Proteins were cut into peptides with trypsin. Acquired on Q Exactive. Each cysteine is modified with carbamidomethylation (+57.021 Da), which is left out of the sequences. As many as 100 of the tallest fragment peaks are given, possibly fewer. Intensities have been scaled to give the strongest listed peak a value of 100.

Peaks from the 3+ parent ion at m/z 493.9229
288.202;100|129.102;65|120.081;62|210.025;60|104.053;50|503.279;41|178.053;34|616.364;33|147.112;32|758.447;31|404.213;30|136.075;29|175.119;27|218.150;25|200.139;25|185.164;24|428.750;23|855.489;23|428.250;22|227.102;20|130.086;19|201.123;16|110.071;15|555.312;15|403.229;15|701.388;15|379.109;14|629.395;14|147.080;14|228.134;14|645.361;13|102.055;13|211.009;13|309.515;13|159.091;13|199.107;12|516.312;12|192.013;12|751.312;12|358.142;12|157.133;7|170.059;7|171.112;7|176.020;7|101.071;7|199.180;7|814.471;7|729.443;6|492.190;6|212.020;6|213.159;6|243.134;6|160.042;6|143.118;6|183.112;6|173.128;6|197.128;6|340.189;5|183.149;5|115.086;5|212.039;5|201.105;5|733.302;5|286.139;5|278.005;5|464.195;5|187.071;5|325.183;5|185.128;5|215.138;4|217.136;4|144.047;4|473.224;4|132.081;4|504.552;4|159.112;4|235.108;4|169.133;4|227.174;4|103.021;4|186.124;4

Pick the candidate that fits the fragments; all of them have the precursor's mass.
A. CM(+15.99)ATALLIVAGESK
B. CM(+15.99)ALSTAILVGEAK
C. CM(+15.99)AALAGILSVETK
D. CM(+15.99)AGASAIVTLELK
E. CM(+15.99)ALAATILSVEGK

B
Totals of matched b and y ions: 2 for A, 9 for B, 2 for C, 2 for D and 3 for E.

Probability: 0.99
Peak identities:
y1: 147.11
y2: 218.15
y4: 404.21
y5: 503.28
y6: 616.36
y7: 729.44
b3: 379.11
b4: 492.19
b7: 751.31
y1-H2O: 129.10
y1-NH3: 130.09
y2-H2O: 200.14
y2-NH3: 201.12
b7-H2O: 733.30
a4: 464.20
int VGE: 286.14
immonium E: 102.06
immonium M: 104.05